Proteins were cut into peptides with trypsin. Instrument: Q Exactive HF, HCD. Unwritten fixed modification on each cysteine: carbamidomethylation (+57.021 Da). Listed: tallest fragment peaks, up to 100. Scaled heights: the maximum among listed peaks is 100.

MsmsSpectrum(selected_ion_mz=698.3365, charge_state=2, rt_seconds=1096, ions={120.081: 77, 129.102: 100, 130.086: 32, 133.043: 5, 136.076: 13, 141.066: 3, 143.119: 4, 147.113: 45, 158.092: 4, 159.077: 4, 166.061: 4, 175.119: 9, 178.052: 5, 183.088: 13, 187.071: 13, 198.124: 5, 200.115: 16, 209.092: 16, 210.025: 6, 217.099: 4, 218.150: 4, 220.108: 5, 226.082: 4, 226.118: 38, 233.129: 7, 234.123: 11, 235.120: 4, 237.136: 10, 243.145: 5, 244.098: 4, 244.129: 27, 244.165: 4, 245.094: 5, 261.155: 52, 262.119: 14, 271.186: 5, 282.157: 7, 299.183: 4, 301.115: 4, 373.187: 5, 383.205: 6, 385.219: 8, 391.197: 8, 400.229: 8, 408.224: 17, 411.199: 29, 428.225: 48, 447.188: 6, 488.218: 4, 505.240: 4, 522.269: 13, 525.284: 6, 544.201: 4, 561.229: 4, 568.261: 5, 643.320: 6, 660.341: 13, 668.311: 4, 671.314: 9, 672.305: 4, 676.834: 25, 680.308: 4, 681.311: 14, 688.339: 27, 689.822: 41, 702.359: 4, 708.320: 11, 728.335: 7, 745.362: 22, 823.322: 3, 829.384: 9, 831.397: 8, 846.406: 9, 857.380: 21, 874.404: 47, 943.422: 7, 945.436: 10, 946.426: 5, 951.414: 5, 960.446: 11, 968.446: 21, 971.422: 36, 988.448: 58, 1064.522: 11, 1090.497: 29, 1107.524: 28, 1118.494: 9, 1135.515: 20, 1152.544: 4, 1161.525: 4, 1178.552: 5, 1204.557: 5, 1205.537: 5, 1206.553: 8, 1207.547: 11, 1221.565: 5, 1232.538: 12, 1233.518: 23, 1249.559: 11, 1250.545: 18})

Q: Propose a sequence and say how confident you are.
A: [Carbamyl]-RVEPYGENFNK (0.85); alternatively other (0.15)

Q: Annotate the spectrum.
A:
129.102: y1-H2O
120.081: imm. F
988.448: b8
261.155: y2
428.225: b3
874.404: b7
147.113: y1
689.822: precursor-NH3^2
971.422: b8-NH3
130.086: y1-NH3
411.199: b3-NH3
1107.524: a9
688.339: b5
244.129: y2-NH3
745.362: b6
857.380: b7-NH3
968.446: y8
1135.515: b9
408.224: y3
200.115: b1
262.119: internal-NF
136.076: imm. Y
187.071: internal-GE
660.341: a5
522.269: y4
1232.538: b10-NH3
960.446: a8
1249.559: b10
234.123: internal-NF-CO
846.406: a7
1118.494: b9-NH3
671.314: b5-NH3
400.229: a3
391.197: y3-NH3
282.157: b2-NH3
728.335: b6-NH3
447.188: internal-EPYG
568.261: b9^2
1221.565: a10
373.187: b6^2
271.186: a2
243.145: y2-H2O
1178.552: y10-H2O
951.414: y8-NH3
505.240: y4-NH3
299.183: b2
561.229: internal-PYGEN
159.077: internal-GE-CO
301.115: internal-GEN